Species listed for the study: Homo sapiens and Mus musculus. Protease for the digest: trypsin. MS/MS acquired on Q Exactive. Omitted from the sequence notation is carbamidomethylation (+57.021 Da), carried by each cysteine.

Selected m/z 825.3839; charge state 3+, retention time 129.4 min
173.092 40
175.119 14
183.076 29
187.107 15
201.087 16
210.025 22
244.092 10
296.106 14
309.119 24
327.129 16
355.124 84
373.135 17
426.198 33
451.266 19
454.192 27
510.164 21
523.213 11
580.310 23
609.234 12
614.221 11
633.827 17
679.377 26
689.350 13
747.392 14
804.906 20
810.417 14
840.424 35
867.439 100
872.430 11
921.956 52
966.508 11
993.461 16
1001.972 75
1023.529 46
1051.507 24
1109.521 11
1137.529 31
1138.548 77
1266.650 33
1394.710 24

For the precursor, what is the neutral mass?
2473.130 Da, which is the difference m/z − 1.00728 multiplied by 3.

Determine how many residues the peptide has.
Number of residues: 22.

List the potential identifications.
{"EAGDVCYADVQKDGVGMVEYLR": 0.99}

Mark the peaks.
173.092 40 a2
175.119 14 y1
183.076 29 b2-H2O
187.107 15 n/a
201.087 16 b2
210.025 22 n/a
244.092 10 internal AGD
296.106 14 n/a
309.119 24 n/a
327.129 16 n/a
355.124 84 b4-H2O
373.135 17 b4
426.198 33 n/a
451.266 19 y3
454.192 27 b5-H2O
510.164 21 internal CYAD
523.213 11 n/a
580.310 23 y4
609.234 12 n/a
614.221 11 b6-H2O
633.827 17 y11 2+
679.377 26 y5
689.350 13 y12-NH3 2+
747.392 14 y13 2+
804.906 20 y14 2+
810.417 14 y6
840.424 35 y15 2+
867.439 100 y7
872.430 11 n/a
921.956 52 y16 2+
966.508 11 y8
993.461 16 y17-NH3 2+
1001.972 75 y17 2+
1023.529 46 y9
1051.507 24 y18 2+
1109.521 11 n/a
1137.529 31 y20 2+
1138.548 77 y10
1266.650 33 y11
1394.710 24 y12

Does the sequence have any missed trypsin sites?
1, after K12.

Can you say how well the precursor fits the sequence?
The mass error is +1.8 ppm, as the calculated m/z is 825.3824.

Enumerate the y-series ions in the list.
y1, y3, y4, y5, y6, y7, y8, y9, y10, y11, y12, y13, y14, y15, y16, y17, y18 and y20.